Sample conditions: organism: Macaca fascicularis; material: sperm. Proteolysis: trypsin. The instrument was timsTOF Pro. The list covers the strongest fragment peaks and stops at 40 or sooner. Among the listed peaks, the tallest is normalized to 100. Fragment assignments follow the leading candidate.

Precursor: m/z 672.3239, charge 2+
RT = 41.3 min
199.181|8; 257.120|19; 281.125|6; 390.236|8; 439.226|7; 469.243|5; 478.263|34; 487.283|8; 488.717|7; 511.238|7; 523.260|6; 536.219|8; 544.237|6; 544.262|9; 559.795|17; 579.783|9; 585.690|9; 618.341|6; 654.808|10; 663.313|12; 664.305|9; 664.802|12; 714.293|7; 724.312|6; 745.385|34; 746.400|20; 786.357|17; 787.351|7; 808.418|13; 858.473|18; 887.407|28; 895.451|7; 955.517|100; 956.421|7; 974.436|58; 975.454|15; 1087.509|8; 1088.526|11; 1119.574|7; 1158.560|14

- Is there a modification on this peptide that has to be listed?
  Yes, the peptide bears carbamidomethylation on C10.

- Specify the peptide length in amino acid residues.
  12 amino acid residues.

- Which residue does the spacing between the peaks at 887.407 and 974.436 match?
  Gap of 87.029 observed, consistent with residue mass 87.032 for serine (S).

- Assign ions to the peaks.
  y4 at 536.219, y6 +LH at 786.357, y7 +T at 887.407, y8 +S at 974.436, y9 +L at 1087.509, y9^2+ at 544.262, y10 +A at 1158.560, y10^2+ at 579.783, b3 +GQA at 257.120, b8 at 808.418, b9 +S at 895.451, y8-18 at 956.421, b5-18 at 439.226, precursor-18^2+ at 663.313

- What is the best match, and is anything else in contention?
  GQALSTLHSC[+57.0215]NR (confidence 0.99)

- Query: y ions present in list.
  y4, y6, y7, y8, y9 and y10.

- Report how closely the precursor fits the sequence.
  Compared with the calculated m/z (672.3279), the error amounts to -5.9 ppm.

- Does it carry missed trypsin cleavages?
  Count: 0.